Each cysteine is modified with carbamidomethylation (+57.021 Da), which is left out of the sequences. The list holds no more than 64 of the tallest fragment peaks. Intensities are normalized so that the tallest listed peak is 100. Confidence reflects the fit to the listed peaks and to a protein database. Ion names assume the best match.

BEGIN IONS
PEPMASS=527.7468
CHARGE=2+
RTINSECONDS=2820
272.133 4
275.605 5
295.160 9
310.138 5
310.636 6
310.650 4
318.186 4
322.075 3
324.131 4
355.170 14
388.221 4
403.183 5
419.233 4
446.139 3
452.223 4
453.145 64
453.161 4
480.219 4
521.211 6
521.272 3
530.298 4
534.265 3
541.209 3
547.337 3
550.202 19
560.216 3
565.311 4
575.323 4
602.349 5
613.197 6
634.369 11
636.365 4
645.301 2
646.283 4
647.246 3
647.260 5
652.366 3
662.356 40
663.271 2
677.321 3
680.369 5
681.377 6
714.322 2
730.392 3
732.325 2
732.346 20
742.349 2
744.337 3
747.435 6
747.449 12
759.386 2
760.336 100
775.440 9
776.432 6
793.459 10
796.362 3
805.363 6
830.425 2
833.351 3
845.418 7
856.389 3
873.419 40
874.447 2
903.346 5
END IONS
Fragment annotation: 295.160 y2; 602.349 y5; 272.133 b2; 453.145 b3; 550.202 b4; 275.605 b4^2+; 647.260 b5; 324.131 b5^2+; 760.336 b6; 873.419 b7; 355.170 b3-H3PO4; 452.223 b4-H3PO4; 662.356 b6-H3PO4; 775.440 b7-H3PO4; 856.389 b7-NH3; 388.221 b7-H3PO4^2+; 732.346 a6
ID: DRT(+79.97)PPLLY
Match probability: 99%
Chemical formula: C45H72N11O16P
Intensity explained: 64%
Bond coverage: 6 of 7
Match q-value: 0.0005
Peptide ends: one end was not made by the enzyme

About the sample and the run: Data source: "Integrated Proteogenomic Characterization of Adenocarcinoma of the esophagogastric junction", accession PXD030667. Sampled organism(s): Homo sapiens. For digestion, trypsin was used. Data were collected on autoflex.